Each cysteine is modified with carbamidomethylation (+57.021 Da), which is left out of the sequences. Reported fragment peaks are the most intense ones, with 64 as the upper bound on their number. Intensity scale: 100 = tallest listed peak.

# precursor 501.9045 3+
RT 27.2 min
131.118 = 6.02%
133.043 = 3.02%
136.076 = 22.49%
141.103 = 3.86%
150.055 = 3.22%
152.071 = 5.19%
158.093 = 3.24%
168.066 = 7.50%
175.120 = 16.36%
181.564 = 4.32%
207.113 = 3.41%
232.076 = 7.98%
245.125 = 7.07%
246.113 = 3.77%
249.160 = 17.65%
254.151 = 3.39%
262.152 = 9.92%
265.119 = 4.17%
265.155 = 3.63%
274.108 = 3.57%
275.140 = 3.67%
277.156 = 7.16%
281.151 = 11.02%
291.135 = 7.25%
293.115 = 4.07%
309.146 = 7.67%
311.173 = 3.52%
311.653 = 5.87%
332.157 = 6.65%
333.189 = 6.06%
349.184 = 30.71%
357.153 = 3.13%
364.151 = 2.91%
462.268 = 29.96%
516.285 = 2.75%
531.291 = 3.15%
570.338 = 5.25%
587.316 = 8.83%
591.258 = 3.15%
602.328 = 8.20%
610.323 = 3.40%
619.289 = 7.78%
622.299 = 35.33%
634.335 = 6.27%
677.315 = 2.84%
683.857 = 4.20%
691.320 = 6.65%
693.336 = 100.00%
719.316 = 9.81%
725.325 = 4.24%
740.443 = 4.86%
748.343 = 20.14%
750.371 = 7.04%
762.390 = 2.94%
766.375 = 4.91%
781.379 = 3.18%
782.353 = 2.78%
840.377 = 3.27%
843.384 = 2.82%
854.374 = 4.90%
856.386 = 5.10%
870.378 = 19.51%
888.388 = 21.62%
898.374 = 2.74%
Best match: YEAYSQQMK(+42.01)ASR (prob. 99%)
Mods: acetylation on K9
Elemental formula: C64H98N18O22S
Monoisotopic mass: 1502.6824 Da
Explained intensity: 15%
Source protein: Cell division control protein 48 (CDC48, P25694)
Species: Saccharomyces cerevisiae
Order not shown by the fragments: Y1-E2, Y4-Q6, M8-K9
Ion assignments:
* 136.076 = imm. Y
* 158.093 = y(1)-NH3
* 175.120 = y(1)
* 245.125 = y(2)-NH3
* 262.152 = y(2)
* 265.119 = a(2)
* 293.115 = b(2)
* 333.189 = y(3)
* 364.151 = b(3)
* 634.335 = y(5)
* 762.390 = y(6)

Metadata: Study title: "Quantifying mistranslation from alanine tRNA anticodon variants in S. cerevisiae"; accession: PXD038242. The origin of the sample is Saccharomyces cerevisiae. Sample conditions: material: cells; medium: medium lacking leucine and uracil. The protein sample was treated with trypsin for digestion. These are HCD spectra acquired on Orbitrap Eclipse.